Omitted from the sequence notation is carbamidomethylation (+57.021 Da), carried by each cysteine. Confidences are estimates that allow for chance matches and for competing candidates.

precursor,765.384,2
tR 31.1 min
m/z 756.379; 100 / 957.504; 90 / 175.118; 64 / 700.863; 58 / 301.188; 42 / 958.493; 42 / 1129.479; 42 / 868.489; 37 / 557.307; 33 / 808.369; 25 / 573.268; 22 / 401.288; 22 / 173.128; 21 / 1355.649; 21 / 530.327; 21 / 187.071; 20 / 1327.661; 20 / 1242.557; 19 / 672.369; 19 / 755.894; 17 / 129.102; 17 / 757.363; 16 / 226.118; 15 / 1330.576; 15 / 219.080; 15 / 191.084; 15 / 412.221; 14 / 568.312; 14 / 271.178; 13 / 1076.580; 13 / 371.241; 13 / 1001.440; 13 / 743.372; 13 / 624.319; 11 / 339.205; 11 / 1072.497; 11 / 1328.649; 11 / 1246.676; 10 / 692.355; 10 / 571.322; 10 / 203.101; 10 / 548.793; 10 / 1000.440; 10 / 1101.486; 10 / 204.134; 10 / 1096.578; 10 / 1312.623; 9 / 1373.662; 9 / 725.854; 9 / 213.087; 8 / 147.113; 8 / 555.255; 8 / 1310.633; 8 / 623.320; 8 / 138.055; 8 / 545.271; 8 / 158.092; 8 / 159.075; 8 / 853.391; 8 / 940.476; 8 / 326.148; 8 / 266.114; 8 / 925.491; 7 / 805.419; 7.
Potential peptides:
#1 ETGERPSNEEILR | 99%
Molecular formula: C62H104N20O25 | Calculated mass: 1528.7481 Da
Ions assigned:
m/z 756.379; 100 "precursor-18(2+)" / 957.504; 90 "y8" / 175.118; 64 "y1" / 700.863; 58 "y12(2+)" / 301.188; 42 "unassigned" / 958.493; 42 "unassigned" / 1129.479; 42 "b10" / 868.489; 37 "unassigned" / 557.307; 33 "y9(2+)" / 808.369; 25 "unassigned" / 573.268; 22 "b5" / 401.288; 22 "y3" / 173.128; 21 "unassigned" / 1355.649; 21 "b12" / 530.327; 21 "y4" / 187.071; 20 "GE internal" / 1327.661; 20 "a12" / 1242.557; 19 "b11" / 672.369; 19 "unassigned" / 755.894; 17 "unassigned" / 129.102; 17 "unassigned" / 757.363; 16 "unassigned" / 226.118; 15 "unassigned" / 1330.576; 15 "unassigned" / 219.080; 15 "unassigned" / 191.084; 15 "unassigned" / 412.221; 14 "unassigned" / 568.312; 14 "unassigned" / 271.178; 13 "y2-17" / 1076.580; 13 "unassigned" / 371.241; 13 "unassigned" / 1001.440; 13 "unassigned" / 743.372; 13 "unassigned" / 624.319; 11 "unassigned" / 339.205; 11 "unassigned" / 1072.497; 11 "unassigned" / 1328.649; 11 "unassigned" / 1246.676; 10 "unassigned" / 692.355; 10 "y12-17(2+)" / 571.322; 10 "unassigned" / 203.101; 10 "a2" / 548.793; 10 "y9-17(2+)" / 1000.440; 10 "b9" / 1101.486; 10 "a10" / 204.134; 10 "unassigned" / 1096.578; 10 "y9-17" / 1312.623; 9 "unassigned" / 1373.662; 9 "unassigned" / 725.854; 9 "unassigned" / 213.087; 8 "b2-18" / 147.113; 8 "unassigned" / 555.255; 8 "b5-18" / 1310.633; 8 "unassigned" / 623.320; 8 "unassigned" / 138.055; 8 "unassigned" / 545.271; 8 "a5" / 158.092; 8 "y1-17" / 159.075; 8 "TG internal" / 853.391; 8 "b8-18" / 940.476; 8 "y8-17" / 326.148; 8 "unassigned" / 266.114; 8 "unassigned" / 925.491; 7 "unassigned" / 805.419; 7 "unassigned".

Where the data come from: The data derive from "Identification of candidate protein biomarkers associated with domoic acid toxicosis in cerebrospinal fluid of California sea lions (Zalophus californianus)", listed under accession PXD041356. Origin (species): Zalophus californianus. Conditions of this sample: material: cerebrospinal fluid; setting: stranded animals in rehabilitation, collected post-mortem. Proteolysis was carried out with trypsin. The spectra were recorded on Orbitrap Fusion Lumos.